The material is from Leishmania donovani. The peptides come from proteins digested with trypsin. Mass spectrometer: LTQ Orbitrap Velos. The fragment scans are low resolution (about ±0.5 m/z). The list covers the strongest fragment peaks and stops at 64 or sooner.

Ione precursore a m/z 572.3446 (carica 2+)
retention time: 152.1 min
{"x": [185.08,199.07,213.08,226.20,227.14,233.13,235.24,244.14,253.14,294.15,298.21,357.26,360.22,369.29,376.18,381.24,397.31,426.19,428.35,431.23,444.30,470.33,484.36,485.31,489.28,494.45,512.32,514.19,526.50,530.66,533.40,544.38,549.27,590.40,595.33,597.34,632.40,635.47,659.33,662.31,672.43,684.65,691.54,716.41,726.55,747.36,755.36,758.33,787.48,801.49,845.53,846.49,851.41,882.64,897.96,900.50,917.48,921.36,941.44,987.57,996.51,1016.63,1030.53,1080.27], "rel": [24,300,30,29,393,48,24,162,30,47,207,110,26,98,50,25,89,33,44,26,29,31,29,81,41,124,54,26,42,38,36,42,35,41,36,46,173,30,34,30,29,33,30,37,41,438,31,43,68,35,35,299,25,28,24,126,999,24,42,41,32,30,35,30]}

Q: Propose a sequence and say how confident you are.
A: LLAVDFGALPK
Chance of being right: 0.99
Other contenders: -

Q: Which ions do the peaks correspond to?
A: a2 at 199.07; y2-H2O at 226.20; b2 at 227.14; y2 at 244.14; b3 at 298.21; y3 at 357.26; a4 at 369.29; b4 at 397.31; y4 at 428.35; a5 at 484.36; y5 at 485.31; b5 at 512.32; y6 at 632.40; b6 at 659.33; b7 at 716.41; y7 at 747.36; b8 at 787.48; y8 at 846.49; b9 at 900.50; y9 at 917.48; y10 at 1030.53

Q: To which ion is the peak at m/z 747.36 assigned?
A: m/z 747.36 = y7; the last 7 residues (DFGALPK), charge 1+.

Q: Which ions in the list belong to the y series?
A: y2, y3, y4, y5, y6, y7, y8, y9 and y10.

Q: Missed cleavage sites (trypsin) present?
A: There are none.